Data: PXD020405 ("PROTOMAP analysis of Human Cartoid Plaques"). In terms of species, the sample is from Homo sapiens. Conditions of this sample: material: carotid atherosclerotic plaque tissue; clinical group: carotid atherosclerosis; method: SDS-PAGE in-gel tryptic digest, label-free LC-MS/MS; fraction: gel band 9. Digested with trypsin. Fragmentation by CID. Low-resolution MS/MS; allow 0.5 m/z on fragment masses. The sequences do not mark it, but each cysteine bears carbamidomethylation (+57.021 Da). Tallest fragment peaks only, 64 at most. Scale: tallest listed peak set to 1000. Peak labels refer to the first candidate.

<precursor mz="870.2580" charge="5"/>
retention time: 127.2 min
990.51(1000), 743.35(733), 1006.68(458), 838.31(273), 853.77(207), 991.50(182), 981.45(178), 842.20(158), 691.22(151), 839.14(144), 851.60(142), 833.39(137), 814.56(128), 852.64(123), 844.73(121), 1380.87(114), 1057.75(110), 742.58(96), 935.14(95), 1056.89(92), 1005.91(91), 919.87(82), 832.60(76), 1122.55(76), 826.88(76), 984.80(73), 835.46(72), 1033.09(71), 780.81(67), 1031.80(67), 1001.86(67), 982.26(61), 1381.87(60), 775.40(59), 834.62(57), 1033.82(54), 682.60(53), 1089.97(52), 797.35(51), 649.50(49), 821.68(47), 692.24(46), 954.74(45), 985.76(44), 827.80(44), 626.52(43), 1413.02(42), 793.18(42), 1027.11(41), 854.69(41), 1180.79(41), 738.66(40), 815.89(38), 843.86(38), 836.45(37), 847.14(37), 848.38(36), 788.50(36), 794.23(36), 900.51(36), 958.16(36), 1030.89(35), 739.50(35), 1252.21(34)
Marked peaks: no ion series assigned
Call: no peptide assigned